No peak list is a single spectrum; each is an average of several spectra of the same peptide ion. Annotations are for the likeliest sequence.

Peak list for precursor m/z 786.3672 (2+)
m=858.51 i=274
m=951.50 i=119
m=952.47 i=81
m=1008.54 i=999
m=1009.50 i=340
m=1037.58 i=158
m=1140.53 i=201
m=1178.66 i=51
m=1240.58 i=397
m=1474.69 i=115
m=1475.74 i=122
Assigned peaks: 951.50 -> y10; 1008.54 -> y11; 1240.58 -> y13; 1474.69 -> y15; 952.47 -> y10 M+1; 1009.50 -> y11 M+1; 1475.74 -> y15 M+1
Sequence: PSFTMGGSGGGIAYNR - 0.90
Chemical formula: C67H102N20O22S
Calculated mass: 1570.7198 Da
Matched intensity: 76%
Backbone bonds with an ion: 4 of 15
Protein: Carbamoyl phosphate synthase large chain (carB, P00968)
Species: Escherichia coli
Order not shown by the fragments: S2-F3, T4-M5, G7-R16

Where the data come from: The sample derives from Escherichia coli. The fragments were produced by HCD. Low-resolution MS/MS; allow 0.5 m/z on fragment masses.